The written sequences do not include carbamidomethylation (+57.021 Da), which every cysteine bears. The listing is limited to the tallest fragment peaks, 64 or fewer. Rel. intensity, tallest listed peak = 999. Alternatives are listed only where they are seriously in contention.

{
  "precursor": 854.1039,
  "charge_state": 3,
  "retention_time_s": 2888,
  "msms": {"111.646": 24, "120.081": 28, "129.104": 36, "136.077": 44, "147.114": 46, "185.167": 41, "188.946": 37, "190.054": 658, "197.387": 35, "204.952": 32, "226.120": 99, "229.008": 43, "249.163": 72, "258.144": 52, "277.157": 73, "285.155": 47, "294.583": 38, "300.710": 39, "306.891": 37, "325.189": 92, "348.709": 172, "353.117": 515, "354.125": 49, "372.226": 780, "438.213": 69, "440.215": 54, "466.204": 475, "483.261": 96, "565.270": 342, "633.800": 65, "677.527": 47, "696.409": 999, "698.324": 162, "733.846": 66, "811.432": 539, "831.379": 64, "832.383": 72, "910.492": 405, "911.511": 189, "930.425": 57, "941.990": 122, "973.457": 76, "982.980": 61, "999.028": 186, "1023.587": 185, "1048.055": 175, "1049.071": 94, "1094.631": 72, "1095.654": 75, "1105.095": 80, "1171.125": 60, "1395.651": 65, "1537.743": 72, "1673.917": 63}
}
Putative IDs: {"[+42.0106]-M[+15.9949]YLVIDDETKEAAIVDPVQPQK": "very high"}
PTMs: acetylation on the N-terminus and oxidation on M1
Calculated mass: 2559.2778 Da
Precursor mass error: +4.7 ppm
Protein: Hydroxyacylglutathione hydrolase, mitochondrial (HAGH, Q16775)
Organism: Homo sapiens
Residues whose order the peaks leave open: D6-K10, P17-Q19, P20-Q21
Marked peaks: 696.409 is y6, 372.226 is y3, 190.054 is b1, 811.432 is y7, 353.117 is b2, 466.204 is b3, 910.492 is y8, 565.270 is b4, 1023.587 is y9, 1048.055 is y19++, 348.709 is y6++, 698.324 is b11++, 941.990 is y17++, 226.120 is QP internal, 483.261 is y4-NH3, 325.189 is PVQ internal, 973.457 is b8-CH4SO, 277.157 is YL internal, 249.163 is YL-CO internal, 1094.631 is y10, 1537.743 is b13, 438.213 is a3, 733.846 is b12++, 1395.651 is b11, 633.800 is b10++, 440.215 is DPVQ internal, 258.144 is y2-NH3, 147.114 is y1, 136.077 is imm(Y), 129.104 is y1-H2O

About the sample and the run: The sample under study is from Homo sapiens. Ions fragmented via HCD.